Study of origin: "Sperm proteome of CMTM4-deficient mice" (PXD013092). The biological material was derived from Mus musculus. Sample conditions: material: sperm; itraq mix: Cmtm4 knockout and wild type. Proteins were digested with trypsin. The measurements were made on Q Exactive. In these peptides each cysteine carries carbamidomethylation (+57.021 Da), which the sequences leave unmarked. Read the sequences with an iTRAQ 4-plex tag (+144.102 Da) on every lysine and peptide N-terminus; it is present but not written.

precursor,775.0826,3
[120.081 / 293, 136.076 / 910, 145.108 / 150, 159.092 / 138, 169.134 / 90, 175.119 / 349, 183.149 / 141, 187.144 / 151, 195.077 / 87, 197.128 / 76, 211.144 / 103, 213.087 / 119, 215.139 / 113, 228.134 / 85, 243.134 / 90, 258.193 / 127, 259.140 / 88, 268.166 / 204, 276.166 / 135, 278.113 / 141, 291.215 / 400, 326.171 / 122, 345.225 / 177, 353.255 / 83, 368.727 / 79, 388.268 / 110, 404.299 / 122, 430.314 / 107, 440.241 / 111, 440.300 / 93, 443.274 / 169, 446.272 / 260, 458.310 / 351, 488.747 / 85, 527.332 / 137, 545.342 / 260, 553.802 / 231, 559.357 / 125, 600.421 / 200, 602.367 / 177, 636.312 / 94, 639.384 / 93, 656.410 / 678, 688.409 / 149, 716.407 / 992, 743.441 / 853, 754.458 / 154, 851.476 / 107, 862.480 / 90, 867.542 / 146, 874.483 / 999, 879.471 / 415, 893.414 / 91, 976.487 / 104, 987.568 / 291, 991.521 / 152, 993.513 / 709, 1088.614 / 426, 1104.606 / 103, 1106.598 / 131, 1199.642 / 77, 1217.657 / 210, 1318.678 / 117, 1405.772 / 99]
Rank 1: LSISGNYNLETLMSPLGITR
Match probability: 99%
Mods: only the fixed ones | Calculated monoisotopic mass: 2322.2375 Da | Share of listed intensity explained: 76% | Bonds covered: 18 of 19 | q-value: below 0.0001 | Source protein: Alpha-1-antitrypsin 1-5 (Serpina1e, Q00898) | Protein positions: 309-328 | Observed mass: 2322.226 Da
Fragment assignments:
ion	m/z
y8	874.483
b6	716.407
imm(Y)	136.076
y7	743.441
b8	993.513
y6	656.410
y10	1088.614
b7	879.471
b3	458.310
y1	175.119
y9	987.568
b4	545.342
y4	446.272
y11	1217.657
internal-PLG	268.166
b2	345.225
b5	602.367
internal-TL-28	187.144
tag ion	145.108
a6	688.409
internal-PL-28	183.149
internal-NY	278.113
b4-18	527.332
y2	276.166
b9	1106.598
b1	258.193
y5	559.357
b11-18	1318.678
internal-TL	215.139
a3	430.314
a7	851.476
b8-17	976.487
internal-PL	211.144
b3-18	440.300
y6-17	639.384
internal-LE	243.134
y2-17	259.140
internal-NL	228.134
y11-18	1199.642
internal-TL-18	197.128